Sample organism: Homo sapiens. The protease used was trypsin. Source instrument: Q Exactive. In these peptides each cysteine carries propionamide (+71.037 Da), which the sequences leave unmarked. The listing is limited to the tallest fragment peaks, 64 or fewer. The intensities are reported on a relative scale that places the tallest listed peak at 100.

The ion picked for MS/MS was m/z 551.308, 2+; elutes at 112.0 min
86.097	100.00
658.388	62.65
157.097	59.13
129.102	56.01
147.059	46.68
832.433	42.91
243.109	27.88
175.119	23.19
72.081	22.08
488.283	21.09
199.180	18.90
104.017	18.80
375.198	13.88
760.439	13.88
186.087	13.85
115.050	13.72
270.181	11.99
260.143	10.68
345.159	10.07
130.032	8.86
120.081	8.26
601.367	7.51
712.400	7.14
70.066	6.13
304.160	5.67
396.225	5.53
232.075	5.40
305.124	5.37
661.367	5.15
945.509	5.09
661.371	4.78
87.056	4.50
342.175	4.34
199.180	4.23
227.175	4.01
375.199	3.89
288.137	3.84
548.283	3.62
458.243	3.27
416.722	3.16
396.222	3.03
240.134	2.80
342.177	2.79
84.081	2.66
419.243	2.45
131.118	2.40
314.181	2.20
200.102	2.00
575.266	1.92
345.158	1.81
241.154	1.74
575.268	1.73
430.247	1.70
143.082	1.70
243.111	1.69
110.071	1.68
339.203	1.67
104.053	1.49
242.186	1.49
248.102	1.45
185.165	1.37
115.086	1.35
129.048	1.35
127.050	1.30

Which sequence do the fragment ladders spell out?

The precursor sits at m/z 551.308 with charge 2+, so the neutral mass is 1100.601 Da.

y series (read from the C-terminus; start 19.018, water plus a proton):
y1 175.119: +156.101 = R
y2 304.160: +129.041 = E
y3 375.199: +71.039 = A
y4 488.283: +113.084 = L/I
y5 601.367: +113.084 = L/I
y6 658.388: +57.021 = G
y7 832.433: +174.045 = C(+71.04)
y8 945.509: +113.076 = L/I
Spacing between the final y ion and MH+: 156.10 = possibly R, or G + V (order not shown)

b ladder as read from the N-terminus, with a proton (1.007) as the base:
b? 157.097: +156.090 = possibly R, or G + V (order not shown)
b? 270.181: +113.084 = L/I

These singly charged ions give only part of the sequence: (156.090 Da)LCGLLAER. L = Leu or Ile.

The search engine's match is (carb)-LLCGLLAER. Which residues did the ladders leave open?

156.090 Da is (carb)-L, whose residues add up to 156.090.
The peptide's calculated mass is 1100.601 Da.

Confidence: fairly high
Annotation: 175.12 y1, 304.16 y2, 375.20 y3, 488.28 y4, 601.37 y5, 658.39 y6, 832.43 y7, 416.72 y7²⁺, 945.51 y8, 157.10 b1, 270.18 b2, 129.10 a1, 242.19 a2, 199.18 int LL-CO, 227.18 int LL, 232.08 int CG, 260.14 int LC-CO, 288.14 int LC, 345.16 int LCG, 458.24 int LCGL, 86.10 L/I immonium